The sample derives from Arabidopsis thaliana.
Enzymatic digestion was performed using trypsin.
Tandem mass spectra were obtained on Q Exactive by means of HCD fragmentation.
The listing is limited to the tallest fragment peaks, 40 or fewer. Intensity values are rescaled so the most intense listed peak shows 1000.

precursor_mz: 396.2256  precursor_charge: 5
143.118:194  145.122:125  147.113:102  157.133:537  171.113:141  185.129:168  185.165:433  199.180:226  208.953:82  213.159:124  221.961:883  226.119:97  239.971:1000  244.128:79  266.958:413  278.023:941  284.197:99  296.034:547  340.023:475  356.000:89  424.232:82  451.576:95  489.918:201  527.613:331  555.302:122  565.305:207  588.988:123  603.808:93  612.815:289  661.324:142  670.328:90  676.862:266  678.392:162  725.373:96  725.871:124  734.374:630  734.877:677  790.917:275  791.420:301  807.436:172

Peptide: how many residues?
Residues: 17.

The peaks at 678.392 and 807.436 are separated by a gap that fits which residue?
Here the gap is 129.044, a match for glutamate (E) with its residue mass of 129.043.

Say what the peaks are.
mz,ion
147.11,y(1)
678.39,y(5)
807.44,y(6)
555.30,y(9)^2+
612.82,y(10)^2+
676.86,y(11)^2+
451.58,y(11)^3+
734.37,y(12)^2+
489.92,y(12)^3+
790.92,y(13)^2+
527.61,y(13)^3+
565.31,y(14)^3+
588.99,y(15)^3+
213.16,b(2)
284.20,b(3)
603.81,y(10)-H2O^2+
725.37,y(12)-H2O^2+
185.17,a(2)
725.87,y(12)-H2O^2+ iso1
734.88,y(12)^2+ iso1
791.42,y(13)^2+ iso1

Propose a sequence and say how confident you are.
LVALIDKDSSKEFRVEK, probability 99%

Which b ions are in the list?
b2 and b3.